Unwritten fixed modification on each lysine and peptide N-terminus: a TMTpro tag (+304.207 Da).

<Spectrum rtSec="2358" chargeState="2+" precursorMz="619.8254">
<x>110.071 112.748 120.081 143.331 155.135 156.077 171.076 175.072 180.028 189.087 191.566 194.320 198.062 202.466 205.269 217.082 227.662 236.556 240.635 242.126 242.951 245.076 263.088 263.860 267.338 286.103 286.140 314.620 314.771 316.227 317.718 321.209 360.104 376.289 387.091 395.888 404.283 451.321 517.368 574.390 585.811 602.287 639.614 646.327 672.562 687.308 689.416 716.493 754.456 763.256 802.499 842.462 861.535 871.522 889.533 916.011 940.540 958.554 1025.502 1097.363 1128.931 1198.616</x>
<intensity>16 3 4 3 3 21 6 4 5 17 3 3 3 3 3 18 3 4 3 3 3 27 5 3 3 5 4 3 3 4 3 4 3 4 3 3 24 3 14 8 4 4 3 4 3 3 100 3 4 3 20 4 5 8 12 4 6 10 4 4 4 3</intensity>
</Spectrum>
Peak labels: 263.088 (y2+) | 404.283 (b1+) | 517.368 (b2+) | 574.390 (b3+) | 689.416 (b4+) | 802.499 (b5+) | 889.533 (b6+) | 245.076 (y2-H2O+) | 871.522 (b6-H2O+) | 958.554 (b7-H2O+) | 376.289 (a1+) | 861.535 (a6+) | 175.072 (SS internal) | 189.087 (SE-CO internal) | 217.082 (SE internal) | 286.140 (LGD internal)
Peptide call: VLGDLSSED (0.99)
Calculated mass: 1237.6363 Da
Error: -0.0 ppm
From protein: Methylcrotonoyl-CoA carboxylase subunit alpha, mitochondrial (Mccc1, Q99MR8)
Position in protein: 581-589
Protein's organism: Mus musculus
Termini: one end was not made by the enzyme

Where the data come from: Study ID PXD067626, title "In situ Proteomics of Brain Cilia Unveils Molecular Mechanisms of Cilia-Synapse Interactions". Sample origin: Mus musculus. Protein digestion was performed with trypsin. Fragment ions were generated by HCD.